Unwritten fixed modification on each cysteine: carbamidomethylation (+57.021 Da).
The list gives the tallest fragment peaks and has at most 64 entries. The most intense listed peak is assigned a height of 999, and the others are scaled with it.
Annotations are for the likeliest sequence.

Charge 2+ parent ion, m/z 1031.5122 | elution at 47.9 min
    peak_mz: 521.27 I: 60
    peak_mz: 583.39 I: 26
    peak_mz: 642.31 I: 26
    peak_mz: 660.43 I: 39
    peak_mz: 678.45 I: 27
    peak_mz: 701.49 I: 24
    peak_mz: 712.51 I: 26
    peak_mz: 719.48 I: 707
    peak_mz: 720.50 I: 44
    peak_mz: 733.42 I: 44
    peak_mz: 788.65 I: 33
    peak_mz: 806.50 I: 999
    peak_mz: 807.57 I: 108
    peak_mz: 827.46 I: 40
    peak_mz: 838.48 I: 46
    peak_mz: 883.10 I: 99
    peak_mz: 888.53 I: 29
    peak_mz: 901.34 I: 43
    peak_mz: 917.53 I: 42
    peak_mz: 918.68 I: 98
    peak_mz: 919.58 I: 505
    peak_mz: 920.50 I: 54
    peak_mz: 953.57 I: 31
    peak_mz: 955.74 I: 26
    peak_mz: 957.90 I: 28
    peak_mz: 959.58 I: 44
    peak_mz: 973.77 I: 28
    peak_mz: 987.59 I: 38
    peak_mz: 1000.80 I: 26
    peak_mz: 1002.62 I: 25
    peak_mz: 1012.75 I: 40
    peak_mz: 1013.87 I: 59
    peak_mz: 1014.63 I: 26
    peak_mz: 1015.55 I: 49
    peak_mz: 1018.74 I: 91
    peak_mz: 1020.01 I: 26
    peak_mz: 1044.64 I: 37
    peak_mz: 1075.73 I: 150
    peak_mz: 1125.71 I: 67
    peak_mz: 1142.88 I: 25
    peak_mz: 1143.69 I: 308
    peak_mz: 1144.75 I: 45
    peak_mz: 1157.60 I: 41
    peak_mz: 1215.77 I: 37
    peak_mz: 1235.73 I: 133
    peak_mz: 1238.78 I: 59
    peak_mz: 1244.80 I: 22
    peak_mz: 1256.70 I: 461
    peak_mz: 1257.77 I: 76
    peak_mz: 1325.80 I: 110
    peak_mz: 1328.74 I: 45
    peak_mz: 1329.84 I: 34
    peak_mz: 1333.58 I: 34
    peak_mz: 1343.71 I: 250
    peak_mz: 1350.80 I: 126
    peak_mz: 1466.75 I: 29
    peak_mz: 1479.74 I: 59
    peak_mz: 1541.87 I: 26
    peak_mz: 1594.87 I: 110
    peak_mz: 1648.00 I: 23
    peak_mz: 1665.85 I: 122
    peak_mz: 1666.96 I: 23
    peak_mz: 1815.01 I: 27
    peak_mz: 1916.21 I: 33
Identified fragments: y4 (521.27), b6 (583.39), y6-H2O (701.49), b7 (712.51), y6 (719.48), y6 isotope (720.50), y7 (806.50), y7 isotope (807.57), b8 (827.46), y16^2 (883.10), y17^2 (918.68), y8 (919.58), y8 isotope (920.50), a9 (959.58), b9 (987.59), y9 (1018.74), b10 (1044.64), y10 (1075.73), b11-H2O (1125.71), b11 (1143.69), b11 isotope (1144.75), y11 (1235.73), b12-H2O (1238.78), b12 (1256.70), b12 isotope (1257.77), b13-H2O (1325.80), b13 (1343.71), y12 (1350.80), y13 (1479.74), b15 (1541.87), y14 (1594.87), y15 (1665.85), y15 isotope (1666.96), b17 (1815.01)
Ranking:
  IIAVADEDCGVLSPTCLTK | 0.99
Formula: C87H148N22O31S2
Explained intensity: 84%
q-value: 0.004
Protein: Uncharacterized protein (Tb09.160.3220, Q38F80)
Location: 565-583
Taxon: Trypanosoma brucei

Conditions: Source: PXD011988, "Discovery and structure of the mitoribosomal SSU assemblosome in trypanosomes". The biological material was derived from Trypanosoma brucei brucei TREU927. Experimental condition: strain: TREU927; material: affinity-purified mitoribosomal small subunit assembly intermediate. The proteins underwent trypsin digestion. Data acquired on LTQ Orbitrap Elite. The fragment scans are low resolution (about ±0.5 m/z).